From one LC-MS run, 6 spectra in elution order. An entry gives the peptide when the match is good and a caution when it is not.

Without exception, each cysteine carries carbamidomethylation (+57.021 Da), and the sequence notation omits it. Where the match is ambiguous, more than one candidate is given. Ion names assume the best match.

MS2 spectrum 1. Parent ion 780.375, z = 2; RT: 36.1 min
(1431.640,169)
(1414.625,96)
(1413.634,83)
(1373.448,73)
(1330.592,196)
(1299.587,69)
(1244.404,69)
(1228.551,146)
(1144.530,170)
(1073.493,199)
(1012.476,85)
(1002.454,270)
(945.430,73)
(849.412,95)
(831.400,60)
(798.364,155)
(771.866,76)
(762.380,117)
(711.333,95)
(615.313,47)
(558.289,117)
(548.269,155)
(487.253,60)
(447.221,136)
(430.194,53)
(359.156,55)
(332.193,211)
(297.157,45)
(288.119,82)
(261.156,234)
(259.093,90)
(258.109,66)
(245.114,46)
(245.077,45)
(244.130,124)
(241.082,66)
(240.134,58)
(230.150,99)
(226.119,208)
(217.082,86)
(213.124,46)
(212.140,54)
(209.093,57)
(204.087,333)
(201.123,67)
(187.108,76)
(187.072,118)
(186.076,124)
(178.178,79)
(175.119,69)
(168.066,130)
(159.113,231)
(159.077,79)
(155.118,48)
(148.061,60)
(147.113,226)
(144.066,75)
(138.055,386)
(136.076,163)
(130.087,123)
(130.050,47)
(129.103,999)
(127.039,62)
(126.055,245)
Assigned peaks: y1 +K = 147.113, y2 +N = 261.156, y3 +A = 332.193, y4 +D = 447.221, y5 +T = 548.269, y6 +Y = 711.333, y7 +S = 798.364, y8 +F = 945.430, y9 +G = 1002.454, y10 +A = 1073.493, y11 +A = 1144.530, y13 +GQ[+0.9840] = 1330.592, y14 +T = 1431.640, b2 +KT = 230.150, b5 +GQ[+0.9840]A = 487.253, b6 +A = 558.289, b7 +G = 615.313, b8 +F = 762.380, b9 +S = 849.412, b10 +Y = 1012.476, b12 +TD = 1228.551, b13 +A = 1299.587, b14 +N = 1413.634, y1-H2O = 129.103, y1-NH3 = 130.087, y2-NH3 = 244.130, y4-NH3 = 430.194, y14-NH3 = 1414.625, b2-H2O = 212.140, b2-NH3 = 213.124, b9-H2O = 831.400, precursor-NH3++ = 771.866, int(TG) = 159.077, int(GQ[+0.9840]) = 187.072, int(TD) = 217.082, int(GQ[+0.9840]A) = 258.109, int(TGQ[+0.9840]) = 288.119, int(TGQ[+0.9840]A) = 359.156, immonium Y = 136.076
Suggested sequence: KTGQ[+0.9840]AAGFSYTDANK
Probability: 95%
Next best: n/a
Modified residues: deamidation on Q4 | Taxon: Mus musculus | Observed mass: 1558.735 Da

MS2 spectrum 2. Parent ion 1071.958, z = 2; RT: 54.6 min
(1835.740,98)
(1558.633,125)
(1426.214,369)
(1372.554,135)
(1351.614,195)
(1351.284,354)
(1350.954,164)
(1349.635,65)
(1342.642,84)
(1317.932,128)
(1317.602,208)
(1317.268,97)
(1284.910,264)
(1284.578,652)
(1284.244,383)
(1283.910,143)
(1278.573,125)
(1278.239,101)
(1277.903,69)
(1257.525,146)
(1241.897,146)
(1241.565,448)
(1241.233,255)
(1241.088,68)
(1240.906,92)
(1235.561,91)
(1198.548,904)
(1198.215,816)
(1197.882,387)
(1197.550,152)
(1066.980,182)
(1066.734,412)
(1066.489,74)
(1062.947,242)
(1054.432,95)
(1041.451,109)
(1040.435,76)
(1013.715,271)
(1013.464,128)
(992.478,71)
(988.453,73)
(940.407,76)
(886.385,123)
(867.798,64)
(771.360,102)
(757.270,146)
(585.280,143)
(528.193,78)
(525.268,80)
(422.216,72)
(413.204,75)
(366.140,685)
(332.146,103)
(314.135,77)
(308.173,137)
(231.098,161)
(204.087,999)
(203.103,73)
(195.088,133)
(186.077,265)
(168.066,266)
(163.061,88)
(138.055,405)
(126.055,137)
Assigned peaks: y5 = 525.268, y9 = 940.407, y10 +T = 1041.451, y12 +SE = 1257.525, y13 +D = 1372.554, y14 +W = 1558.633, y16 +NY = 1835.740, b2 +GH = 195.088, b3 +I = 308.173, b4 +N = 422.216, b5 +Y = 585.280, b6 +W = 771.360, b7 +D = 886.385, precursor-H2O++ = 1062.947
Suggested sequence: GHINYWDSETGENDSFSGK
Probability: 90%
Next best: n/a
Modified residues: none | Taxon: Mus musculus | Observed mass: 2141.901 Da

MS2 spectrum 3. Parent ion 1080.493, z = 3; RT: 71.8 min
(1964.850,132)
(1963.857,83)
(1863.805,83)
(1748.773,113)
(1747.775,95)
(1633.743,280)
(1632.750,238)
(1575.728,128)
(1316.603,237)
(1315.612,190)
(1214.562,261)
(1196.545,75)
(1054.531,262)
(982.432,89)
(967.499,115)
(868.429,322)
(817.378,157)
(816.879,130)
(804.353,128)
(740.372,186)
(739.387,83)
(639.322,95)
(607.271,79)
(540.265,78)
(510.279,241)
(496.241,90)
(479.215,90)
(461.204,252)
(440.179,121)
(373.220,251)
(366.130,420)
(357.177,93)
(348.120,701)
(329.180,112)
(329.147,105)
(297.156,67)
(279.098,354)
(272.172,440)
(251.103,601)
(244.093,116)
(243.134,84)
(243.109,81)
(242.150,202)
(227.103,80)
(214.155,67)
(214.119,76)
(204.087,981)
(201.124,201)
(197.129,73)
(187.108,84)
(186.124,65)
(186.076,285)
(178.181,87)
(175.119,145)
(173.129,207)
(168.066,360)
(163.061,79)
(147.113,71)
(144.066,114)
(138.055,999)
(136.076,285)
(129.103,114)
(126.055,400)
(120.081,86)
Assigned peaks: y1 +R = 175.119, y2 +P = 272.172, y3 +T = 373.220, y4 +H = 510.279, y5 +Q[+0.9840] = 639.322, y6 +T = 740.372, y7 +Q = 868.429, y8 +V = 967.499, y9 +S = 1054.531, y10 +C = 1214.562, y11 +T = 1315.612, y13 +PY = 1575.728, y14 +G = 1632.750, y14++ = 816.879, y15 +D = 1747.775, y17 +TD = 1963.857, y17++ = 982.432, y23++ = 1316.603, b2 +DY = 279.098, b3 +S = 366.130, b4 +L = 479.215, b5 +Q = 607.271, y10-H2O = 1196.545, b3-H2O = 348.120, b4-H2O = 461.204, a2 = 251.103, int(SL-CO) = 173.129, int(NV-CO) = 186.124, int(SV) = 187.108, int(SL) = 201.124, int(NV) = 214.119, int(LQ-CO) = 214.155, int(LQ) = 242.150, int(QN) = 243.109, int(NVD) = 329.147, int(SLQ) = 329.180, immonium Y = 136.076, y14++ iso1 = 817.378, y14 iso1 = 1633.743, y15 iso1 = 1748.773, y17 iso1 = 1964.850
Suggested sequence: DYSLQIQNVDVTDDGPYTCSVQTQ[+0.9840]HTPR with an M+1 precursor
Probability: 65%
Next best: DYSLQIQN[+0.9840]VDVTDDGPYTCSVQTQ[+0.9840]HTPR (confidence 10%); DYSLQIQ[+0.9840]NVDVTDDGPYTCSVQTQ[+0.9840]HTPR (confidence 10%); DYSLQ[+0.9840]IQNVDVTDDGPYTCSVQTQ[+0.9840]HTPR (confidence 5%)
Observed mass: 3238.457 Da (M+1 peak)

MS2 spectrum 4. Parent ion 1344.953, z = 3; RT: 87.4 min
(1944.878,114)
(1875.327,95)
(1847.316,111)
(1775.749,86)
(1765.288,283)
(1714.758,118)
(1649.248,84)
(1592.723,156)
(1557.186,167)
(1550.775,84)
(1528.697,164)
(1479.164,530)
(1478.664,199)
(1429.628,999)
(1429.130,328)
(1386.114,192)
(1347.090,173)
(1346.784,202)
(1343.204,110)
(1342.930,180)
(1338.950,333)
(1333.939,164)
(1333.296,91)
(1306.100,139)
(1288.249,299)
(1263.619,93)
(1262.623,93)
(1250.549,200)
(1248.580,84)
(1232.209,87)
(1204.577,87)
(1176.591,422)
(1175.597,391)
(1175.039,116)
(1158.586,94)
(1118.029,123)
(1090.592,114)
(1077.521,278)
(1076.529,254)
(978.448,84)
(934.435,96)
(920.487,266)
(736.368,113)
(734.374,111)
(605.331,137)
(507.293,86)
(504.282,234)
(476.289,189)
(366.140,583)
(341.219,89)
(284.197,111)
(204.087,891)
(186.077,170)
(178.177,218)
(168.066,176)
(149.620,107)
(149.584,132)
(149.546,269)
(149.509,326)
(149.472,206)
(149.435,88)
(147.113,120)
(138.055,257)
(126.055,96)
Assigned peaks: y1 +K = 147.113, y4 +NFV = 507.293, y6 +ND = 736.368, y8 +AL = 920.487, y10 +GI = 1090.592, y22++ = 1118.029, y23++ +N = 1175.039, y24++ +F = 1248.580, y25++ +D = 1306.100, y26++ +C = 1386.114, y27++ +S = 1429.628, y28++ +V = 1479.164, y29++ +V = 1528.697, y32++ +EDQ = 1714.758, y33++ +T = 1765.288, y35++ +GY = 1875.327, y35+++ = 1250.549, y36+++ +L = 1288.249, b3 +GIL = 284.197, b4 +G = 341.219, b5 +Y = 504.282, b6 +T = 605.331, b7 +E = 734.374, b10 +DQV = 1076.529, b11 +V = 1175.597, b12 +S = 1262.623, b30++ = 1557.186, b32++ +AL = 1649.248, b11-NH3 = 1158.586, a5 = 476.289, precursor-H2O+++ = 1338.950, b11 iso1 = 1176.591, b12 iso1 = 1263.619
Suggested sequence: GILGYTEDQVVSCDFNSN[-17.0265]SHSSTFDAGAGIALNDNFVK
Probability: 50%
Next best: GILGYTEDQVVSCDFN[-17.0265]SNSHSSTFDAGAGIALNDNFVK (confidence 10%)
Observed mass: 4031.837 Da

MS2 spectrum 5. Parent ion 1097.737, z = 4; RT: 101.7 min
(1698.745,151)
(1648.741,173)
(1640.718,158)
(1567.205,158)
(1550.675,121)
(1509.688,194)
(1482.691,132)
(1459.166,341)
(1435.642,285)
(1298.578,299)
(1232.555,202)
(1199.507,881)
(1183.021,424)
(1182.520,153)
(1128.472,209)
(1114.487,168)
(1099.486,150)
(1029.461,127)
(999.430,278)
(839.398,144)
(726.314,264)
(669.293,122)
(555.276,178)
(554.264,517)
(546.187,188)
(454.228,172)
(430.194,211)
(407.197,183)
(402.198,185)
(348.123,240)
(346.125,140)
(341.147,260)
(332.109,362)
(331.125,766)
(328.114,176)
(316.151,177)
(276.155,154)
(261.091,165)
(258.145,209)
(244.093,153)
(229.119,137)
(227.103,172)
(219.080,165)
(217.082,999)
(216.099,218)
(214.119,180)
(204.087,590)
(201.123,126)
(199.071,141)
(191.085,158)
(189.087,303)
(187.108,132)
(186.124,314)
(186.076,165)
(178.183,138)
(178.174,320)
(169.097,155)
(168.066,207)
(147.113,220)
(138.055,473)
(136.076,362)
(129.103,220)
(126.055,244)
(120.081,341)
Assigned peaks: y1 +K = 147.113, y2 +E = 276.155, y3 +M = 407.197, y4 +F = 554.264, y5 +D = 669.293, y6 +G = 726.314, y7 +L = 839.398, y8 +C = 999.430, y9 +E = 1128.472, y10 +A = 1199.507, y11 +V = 1298.578, y12 +H = 1435.642, y13 +D = 1550.675, y20++ = 1114.487, y21++ +H = 1183.021, y22++ +V = 1232.555, y26++ = 1459.166, y27++ +T = 1509.688, y28++ +D = 1567.205, y29++ +Y = 1648.741, y29+++ = 1099.486, b2 +SQ = 216.099, b3 +N[+0.9840] = 331.125, b4 +V = 430.194, y1-H2O = 129.103, y2-H2O = 258.145, b2-NH3 = 199.071, a4 = 402.198, int(VS-H2O) = 169.097, int(VS) = 187.108, int(ES-CO) = 189.087, int(SM-CO) = 191.085, int(EV-CO) = 201.123, int(ES) = 217.082, int(SM) = 219.080, int(PE) = 227.103, int(EV) = 229.119, int(QN[+0.9840]) = 244.093, int(ME) = 261.091, int(SEV) = 316.151, int(ESE-H2O) = 328.114, int(PEN) = 341.147, int(ESE) = 346.125, int(SME) = 348.123, int(PENI) = 454.228, immonium F = 120.081, immonium Y = 136.076
Suggested sequence: SQN[+0.9840]VSMESEVYDTPENIVHGSGSQ[+0.9840]LFDHVAECLGDFMEK
Probability: 55%
Next best: SQ[+0.9840]NVSMESEVYDTPENIVHGSGSQ[+0.9840]LFDHVAECLGDFMEK (confidence 40%)
Taxon: Mus musculus | Observed mass: 4386.919 Da

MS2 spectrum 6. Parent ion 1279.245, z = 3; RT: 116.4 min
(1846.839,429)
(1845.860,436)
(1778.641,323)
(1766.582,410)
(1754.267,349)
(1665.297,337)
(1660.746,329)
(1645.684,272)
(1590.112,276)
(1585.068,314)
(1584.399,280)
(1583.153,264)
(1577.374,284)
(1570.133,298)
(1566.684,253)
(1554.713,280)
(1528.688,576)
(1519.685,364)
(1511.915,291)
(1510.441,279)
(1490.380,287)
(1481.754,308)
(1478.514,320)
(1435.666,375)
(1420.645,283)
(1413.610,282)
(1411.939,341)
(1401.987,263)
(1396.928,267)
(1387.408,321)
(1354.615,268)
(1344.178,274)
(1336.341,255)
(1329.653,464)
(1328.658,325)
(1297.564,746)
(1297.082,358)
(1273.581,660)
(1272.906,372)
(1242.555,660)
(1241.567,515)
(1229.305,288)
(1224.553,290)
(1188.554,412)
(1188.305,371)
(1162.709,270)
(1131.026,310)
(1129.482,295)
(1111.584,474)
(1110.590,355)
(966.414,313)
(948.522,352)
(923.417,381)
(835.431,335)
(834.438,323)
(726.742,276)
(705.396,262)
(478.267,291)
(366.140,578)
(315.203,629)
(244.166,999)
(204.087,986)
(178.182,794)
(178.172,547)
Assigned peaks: y2 +PK = 244.166, y3 +A = 315.203, y4 +Y = 478.267, y6 +VQ = 705.396, y7 +E = 834.438, y9 +YL = 1110.590, b9 = 966.414, b10 +Y = 1129.482, y27-NH3++ = 1519.685, y28-H2O++ = 1554.713, precursor-H2O+++ = 1272.906, y9 iso1 = 1111.584
Suggested sequence: SIQ[+0.9840]YTDAGEYVCTASNTIGQDSQSM[+15.9949]YLEVQYAPK with an M+1 precursor
Probability: 35%
Next best: SIQ[+0.9840]YTDAGEYVCTASNTIGQDSQ[+0.9840]SM[+15.9949]YLEVQYAPK (confidence 10%); SIQ[+0.9840]YTDAGEYVCTASNTIGQ[+0.9840]DSQSM[+15.9949]YLEVQYAPK (confidence 10%); SIQ[+0.9840]YTDAGEYVCTASN[+0.9840]TIGQDSQSM[+15.9949]YLEVQYAPK (confidence 5%)
Observed mass: 3834.713 Da (M+1 peak)

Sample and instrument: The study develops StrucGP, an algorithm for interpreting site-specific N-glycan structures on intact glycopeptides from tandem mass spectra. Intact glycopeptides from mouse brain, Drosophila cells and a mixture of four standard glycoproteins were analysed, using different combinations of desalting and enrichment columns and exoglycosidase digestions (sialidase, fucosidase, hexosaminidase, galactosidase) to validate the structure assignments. The sample: organism: Mus musculus; material: brain; treatment: sialidase. Proteolytic enzyme: trypsin. Acquired on Orbitrap Fusion Lumos with HCD.